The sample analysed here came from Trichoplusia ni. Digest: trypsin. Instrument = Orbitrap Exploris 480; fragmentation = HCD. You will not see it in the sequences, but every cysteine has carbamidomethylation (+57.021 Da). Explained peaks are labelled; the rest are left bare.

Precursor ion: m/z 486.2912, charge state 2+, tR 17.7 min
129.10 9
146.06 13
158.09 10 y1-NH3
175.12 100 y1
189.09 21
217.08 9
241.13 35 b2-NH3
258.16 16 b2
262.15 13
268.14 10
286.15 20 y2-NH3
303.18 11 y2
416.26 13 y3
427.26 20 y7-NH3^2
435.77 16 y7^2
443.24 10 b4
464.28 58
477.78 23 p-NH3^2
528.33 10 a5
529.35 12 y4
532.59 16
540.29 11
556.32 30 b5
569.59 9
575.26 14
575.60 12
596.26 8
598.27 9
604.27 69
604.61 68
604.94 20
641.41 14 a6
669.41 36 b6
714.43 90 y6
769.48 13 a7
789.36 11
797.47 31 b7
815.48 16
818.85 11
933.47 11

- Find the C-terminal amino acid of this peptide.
  Arginine (R).

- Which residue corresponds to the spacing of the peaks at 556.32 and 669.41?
  The gap comes to 113.09. The residue that fits is leucine or isoleucine (L/I), residue mass 113.08.

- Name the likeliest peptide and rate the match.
  TRGQLIQR (high)

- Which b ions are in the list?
  b2, b4, b5, b6 and b7.